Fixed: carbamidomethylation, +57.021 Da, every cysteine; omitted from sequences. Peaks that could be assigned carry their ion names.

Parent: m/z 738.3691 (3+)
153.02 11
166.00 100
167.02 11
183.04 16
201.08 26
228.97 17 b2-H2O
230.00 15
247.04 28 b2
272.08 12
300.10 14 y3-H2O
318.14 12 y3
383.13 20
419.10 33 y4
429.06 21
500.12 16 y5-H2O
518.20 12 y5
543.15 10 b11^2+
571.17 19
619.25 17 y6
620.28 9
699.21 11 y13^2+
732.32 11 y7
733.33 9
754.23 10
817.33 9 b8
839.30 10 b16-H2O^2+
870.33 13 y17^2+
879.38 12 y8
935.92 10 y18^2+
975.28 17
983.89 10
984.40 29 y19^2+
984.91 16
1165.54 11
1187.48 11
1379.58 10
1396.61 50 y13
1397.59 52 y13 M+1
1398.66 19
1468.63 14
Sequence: VM(ox)PMAEAAPLGDLFITVTGNK plus a sodium ion in place of a proton (+21.982 Da), site not determined, very likely
Protein match: Adenosylhomocysteinase (ahcY, Q111K6) | Position in protein: 260-280

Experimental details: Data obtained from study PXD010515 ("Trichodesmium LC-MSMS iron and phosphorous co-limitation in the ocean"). The sample was taken from Trichodesmium erythraeum IMS101. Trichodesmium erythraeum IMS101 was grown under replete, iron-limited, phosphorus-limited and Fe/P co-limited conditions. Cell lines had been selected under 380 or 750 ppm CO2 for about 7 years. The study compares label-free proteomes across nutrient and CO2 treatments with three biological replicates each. Sample conditions: strain: IMS101. Digestion protease: trypsin. The mass spectrometer used for acquisition was Orbitrap Fusion. Fragment m/z values are accurate only to about 0.5.